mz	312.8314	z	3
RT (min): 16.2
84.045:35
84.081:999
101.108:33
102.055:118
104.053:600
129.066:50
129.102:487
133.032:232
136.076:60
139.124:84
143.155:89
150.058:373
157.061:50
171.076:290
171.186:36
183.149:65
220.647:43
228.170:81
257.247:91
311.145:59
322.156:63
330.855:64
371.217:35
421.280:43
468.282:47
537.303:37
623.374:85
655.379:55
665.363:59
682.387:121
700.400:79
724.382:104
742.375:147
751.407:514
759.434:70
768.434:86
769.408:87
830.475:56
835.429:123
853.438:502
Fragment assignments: 84.045 is E-H2O immonium, 84.081 is K-NH3 immonium, 101.108 is a1, 102.055 is E immonium, 104.053 is M immonium, 150.058 is y1, 228.170 is b2, 468.282 is b4-NH3, 682.387 is b7-H2O, 700.400 is b7, 769.408 is b8-H2O
Best hit: KVKEAGSSM
Posterior probability: 0.90
Could also be: -
Molecular formula: C38H69N11O14S
Calculated mass: 935.4746 Da
Precursor error: -2.4 ppm
Share of listed intensity explained: 41%
Cleavages seen: 3 of 8
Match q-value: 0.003
From protein: RRP15-like protein (RRP15, Q9Y3B9)
Taxon: Homo sapiens
Precursor neutral mass: 935.472 Da
Residues the ladder does not order: K1-V2, K3-S7

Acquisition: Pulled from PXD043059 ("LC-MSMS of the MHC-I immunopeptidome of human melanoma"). Source species: Homo sapiens. Recorded for this sample: extract: MHC class I immunoprecipitated peptides. The peptides under study were measured in the absence of a protease digestion step. Instrument = orbitrap.